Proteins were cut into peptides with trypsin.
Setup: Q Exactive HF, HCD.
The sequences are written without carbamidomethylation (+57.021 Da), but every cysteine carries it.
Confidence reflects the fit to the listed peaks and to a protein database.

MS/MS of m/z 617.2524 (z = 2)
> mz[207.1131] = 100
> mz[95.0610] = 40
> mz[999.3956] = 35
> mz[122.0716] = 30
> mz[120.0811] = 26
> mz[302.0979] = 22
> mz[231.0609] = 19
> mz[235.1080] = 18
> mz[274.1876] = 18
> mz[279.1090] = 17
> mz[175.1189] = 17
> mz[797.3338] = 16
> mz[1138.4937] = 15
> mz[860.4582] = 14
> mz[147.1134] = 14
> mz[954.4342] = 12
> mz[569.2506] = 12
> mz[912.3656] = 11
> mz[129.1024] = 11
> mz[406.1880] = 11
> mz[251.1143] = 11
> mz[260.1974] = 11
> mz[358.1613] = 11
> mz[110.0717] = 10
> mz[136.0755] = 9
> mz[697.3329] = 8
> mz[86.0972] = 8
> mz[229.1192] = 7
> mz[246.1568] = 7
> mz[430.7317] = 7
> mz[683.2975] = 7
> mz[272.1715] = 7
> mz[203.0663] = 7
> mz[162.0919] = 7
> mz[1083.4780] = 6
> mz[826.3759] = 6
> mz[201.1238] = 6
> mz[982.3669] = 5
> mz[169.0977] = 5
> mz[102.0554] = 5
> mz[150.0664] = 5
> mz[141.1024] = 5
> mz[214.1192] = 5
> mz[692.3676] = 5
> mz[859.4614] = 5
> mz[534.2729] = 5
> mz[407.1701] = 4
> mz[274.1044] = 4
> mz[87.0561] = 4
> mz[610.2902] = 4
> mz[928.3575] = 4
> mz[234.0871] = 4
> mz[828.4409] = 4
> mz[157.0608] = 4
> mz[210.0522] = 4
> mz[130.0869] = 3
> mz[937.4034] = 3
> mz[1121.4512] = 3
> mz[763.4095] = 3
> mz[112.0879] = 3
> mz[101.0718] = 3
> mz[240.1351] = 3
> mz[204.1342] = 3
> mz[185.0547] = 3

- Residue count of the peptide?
  The peptide has 10 residues.

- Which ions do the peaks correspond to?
  y2 246.1568 | y3 406.1880 | y4 569.2506 | y5 683.2975 | y6 797.3338 | y7 912.3656 | y8 999.3956 | b2 235.1080 | y8-NH3 982.3669 | a2 207.1131 | N immonium 87.0561 | R-NH3 immonium 112.0879 | F immonium 120.0811 | Y immonium 136.0755

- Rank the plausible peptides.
    SFSDNNYCRA, 99%

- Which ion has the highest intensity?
  m/z 207.1131 is assigned as a2, that is, the first 2 residues (SF), charge 1+, minus CO.

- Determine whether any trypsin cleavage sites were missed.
  1 missed: after R9.